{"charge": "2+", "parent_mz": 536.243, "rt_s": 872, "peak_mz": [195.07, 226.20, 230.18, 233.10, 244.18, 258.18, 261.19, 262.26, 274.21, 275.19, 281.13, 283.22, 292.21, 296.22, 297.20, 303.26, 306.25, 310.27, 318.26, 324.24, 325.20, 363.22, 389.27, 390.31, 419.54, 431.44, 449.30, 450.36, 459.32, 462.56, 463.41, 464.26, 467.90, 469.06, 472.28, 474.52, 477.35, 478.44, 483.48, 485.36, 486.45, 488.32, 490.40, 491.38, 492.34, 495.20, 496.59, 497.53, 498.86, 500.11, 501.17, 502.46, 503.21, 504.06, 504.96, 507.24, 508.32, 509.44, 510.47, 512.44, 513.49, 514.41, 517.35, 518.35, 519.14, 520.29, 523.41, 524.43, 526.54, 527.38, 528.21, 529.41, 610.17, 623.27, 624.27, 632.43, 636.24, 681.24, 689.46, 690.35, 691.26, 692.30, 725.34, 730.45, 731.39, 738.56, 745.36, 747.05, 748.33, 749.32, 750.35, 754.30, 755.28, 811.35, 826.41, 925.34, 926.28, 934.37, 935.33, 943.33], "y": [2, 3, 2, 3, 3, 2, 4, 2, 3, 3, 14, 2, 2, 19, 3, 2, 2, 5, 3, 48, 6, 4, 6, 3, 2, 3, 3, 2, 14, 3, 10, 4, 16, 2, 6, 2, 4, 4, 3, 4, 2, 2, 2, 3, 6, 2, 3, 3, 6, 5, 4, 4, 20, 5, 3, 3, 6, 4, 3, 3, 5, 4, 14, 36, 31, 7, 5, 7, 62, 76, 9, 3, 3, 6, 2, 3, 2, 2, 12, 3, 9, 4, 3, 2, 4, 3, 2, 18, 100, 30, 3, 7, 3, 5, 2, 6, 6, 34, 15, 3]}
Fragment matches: 261.19 is y2 +NK, 318.26 is y3 +G, 449.30 is y4 +M, 691.26 is y7 +GGQ, 748.33 is y8 +G, 934.37 is y9 +W, 467.90 is y9++, 324.24 is b2 +HW, 495.20 is b5 +GGG, 623.27 is b6 +Q, 754.30 is b7 +M, 811.35 is b8 +G, 925.34 is b9 +N, 463.41 is b9++, 363.22 is b3-H2O, 296.22 is a2, 527.38 is precursor-H2O++, 624.27 is b6 M+1, 692.30 is y7 M+1, 749.32 is y8 M+1, 755.28 is b7 M+1, 935.33 is y9 M+1
Likeliest peptide: HWGGGQMGNK
ID confidence: almost certain
PTMs: none; Elemental formula: C45H66N16O13S; Theoretical neutral mass: 1070.4716 Da; Backbone bonds with an ion: 8 of 9; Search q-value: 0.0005

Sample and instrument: Sample origin: Magallana gigas. Conditions of this sample: material: gill mitochondria; extract: phosphoprotein-enriched mitochondrial proteins. The proteins had been digested by trypsin. Tandem mass spectra were obtained by CID. The fragment scans are low resolution (about ±0.5 m/z).